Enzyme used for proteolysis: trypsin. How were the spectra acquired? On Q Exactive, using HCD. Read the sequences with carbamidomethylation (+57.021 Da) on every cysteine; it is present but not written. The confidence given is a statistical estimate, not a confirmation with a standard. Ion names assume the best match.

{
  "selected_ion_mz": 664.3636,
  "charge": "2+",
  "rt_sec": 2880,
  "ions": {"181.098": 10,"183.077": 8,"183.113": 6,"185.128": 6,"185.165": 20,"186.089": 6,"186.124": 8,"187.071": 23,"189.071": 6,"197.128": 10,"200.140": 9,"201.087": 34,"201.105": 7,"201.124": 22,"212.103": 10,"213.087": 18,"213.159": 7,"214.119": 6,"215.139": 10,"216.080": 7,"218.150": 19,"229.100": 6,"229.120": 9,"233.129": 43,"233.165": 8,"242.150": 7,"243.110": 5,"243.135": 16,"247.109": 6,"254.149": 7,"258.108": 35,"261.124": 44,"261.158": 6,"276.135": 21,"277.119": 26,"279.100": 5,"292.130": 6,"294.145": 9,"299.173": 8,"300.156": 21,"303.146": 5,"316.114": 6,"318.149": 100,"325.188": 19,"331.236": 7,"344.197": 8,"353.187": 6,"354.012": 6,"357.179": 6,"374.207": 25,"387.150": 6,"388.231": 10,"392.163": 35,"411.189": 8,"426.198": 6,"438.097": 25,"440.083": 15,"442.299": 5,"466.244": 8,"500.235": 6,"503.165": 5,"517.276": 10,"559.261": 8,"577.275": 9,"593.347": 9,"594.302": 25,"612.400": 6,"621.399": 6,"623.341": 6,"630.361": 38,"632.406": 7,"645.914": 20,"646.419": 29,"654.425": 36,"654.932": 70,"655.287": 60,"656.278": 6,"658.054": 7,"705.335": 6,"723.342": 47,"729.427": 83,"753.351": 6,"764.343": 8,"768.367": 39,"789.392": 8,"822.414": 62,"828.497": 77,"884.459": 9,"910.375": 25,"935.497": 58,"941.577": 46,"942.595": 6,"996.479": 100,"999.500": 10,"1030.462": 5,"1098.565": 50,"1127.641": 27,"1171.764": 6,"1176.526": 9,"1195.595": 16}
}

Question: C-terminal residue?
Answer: R (arginine).

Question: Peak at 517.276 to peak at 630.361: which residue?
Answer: Peak-to-peak difference 113.085; matches leucine or isoleucine (L/I), residue mass 113.084.

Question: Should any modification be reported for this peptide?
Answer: Modifications to report: none.

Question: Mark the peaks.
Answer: 729.427 -> y6 | 828.497 -> y7 | 941.577 -> y8 | 630.361 -> y5 | 258.108 -> b3 | 201.087 -> b2 | 1127.641 -> y10 | 517.276 -> y4 | 388.231 -> y3 | 183.077 -> b2-H2O | 387.150 -> b4 | 500.235 -> b5

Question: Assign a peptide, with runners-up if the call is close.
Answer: AEGELVVLENVR
Certainty: near certain, 99%

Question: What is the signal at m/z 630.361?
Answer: The ion observed at m/z 630.361 is y5. It represents the last 5 residues (LENVR), charge 1+.

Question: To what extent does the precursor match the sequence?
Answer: We calculate m/z 664.3644, so the error is -1.3 ppm.

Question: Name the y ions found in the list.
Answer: y3, y4, y5, y6, y7, y8 and y10.